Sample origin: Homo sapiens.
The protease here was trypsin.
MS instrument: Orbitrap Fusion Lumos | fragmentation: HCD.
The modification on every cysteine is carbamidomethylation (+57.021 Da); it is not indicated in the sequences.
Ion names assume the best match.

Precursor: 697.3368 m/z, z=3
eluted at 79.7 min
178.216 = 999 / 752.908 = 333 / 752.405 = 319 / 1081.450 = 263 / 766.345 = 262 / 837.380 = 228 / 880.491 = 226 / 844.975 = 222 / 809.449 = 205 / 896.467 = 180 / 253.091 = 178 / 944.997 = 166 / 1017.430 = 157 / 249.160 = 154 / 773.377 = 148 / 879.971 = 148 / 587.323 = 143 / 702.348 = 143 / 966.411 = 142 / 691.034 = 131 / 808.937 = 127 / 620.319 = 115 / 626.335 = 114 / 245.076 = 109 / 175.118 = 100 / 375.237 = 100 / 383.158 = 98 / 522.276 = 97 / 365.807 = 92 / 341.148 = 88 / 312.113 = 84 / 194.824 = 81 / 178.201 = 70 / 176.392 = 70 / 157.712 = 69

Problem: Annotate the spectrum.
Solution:
175.118	y1 +R
375.237	y3 +LS
522.276	y4 +M[Oxidation]
766.345	y6 +DE
837.380	y7 +A
966.411	y8 +E
1081.450	y9 +D
896.467	b6
702.348	y6-CH4SO
773.377	y7-CH4SO
249.160	a2

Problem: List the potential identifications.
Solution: YIK[GG]MFVLDEADEM[Oxidation]LSR [almost certain]

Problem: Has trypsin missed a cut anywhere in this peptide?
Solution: Missed cleavages: none.

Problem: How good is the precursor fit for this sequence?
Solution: Theoretical m/z = 697.3359, thus error = +1.2 ppm.

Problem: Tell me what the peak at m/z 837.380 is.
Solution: At m/z 837.380: y7, corresponding to the last 7 residues (ADEMLSR), charge 1+.

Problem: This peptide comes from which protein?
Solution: Eukaryotic initiation factor 4A-I (EIF4A1, P60842), residues 175 to 190.